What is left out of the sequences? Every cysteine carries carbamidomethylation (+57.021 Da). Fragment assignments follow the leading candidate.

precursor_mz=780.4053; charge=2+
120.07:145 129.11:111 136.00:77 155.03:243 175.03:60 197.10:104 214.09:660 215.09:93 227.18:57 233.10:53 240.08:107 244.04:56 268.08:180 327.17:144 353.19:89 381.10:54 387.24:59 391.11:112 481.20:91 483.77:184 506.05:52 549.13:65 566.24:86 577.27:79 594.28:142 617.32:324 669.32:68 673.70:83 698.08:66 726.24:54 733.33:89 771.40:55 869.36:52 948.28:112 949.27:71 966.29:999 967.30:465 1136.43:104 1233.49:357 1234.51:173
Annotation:
mz,ion
175.03,y1
391.11,y3
506.05,y4
669.32,y5
869.36,y7
966.29,y8
483.77,y8^2
1136.43,y10
1233.49,y11
617.32,y11^2
673.70,y12^2
214.09,b2
327.17,b3
481.20,b5
594.28,b6
948.28,y8-18
197.10,b2-17
577.27,b6-17
566.24,a6
771.40,parent-18^2
136.00,imm Y
967.30,y8 13C
1234.51,y11 13C
Proposed peptide: VNLPGIPSLYDSER
Est. probability: 99%
Alternatives: -
Modified residues: none
Chemical formula: C69H110N18O23
Monoisotopic mass: 1558.7991 Da
Error: -2.0 ppm
Intensity explained: 74%
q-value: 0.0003
Precursor neutral mass: 1558.796 Da
Residues the ladder does not order: V1-N2, S8-L9, S12-E13

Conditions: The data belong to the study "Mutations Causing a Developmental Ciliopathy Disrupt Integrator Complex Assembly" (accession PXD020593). The study covers Drosophila melanogaster and Homo sapiens. The protease used was trypsin. The peptides were measured on Orbitrap Fusion. Fragment m/z values are accurate only to about 0.5.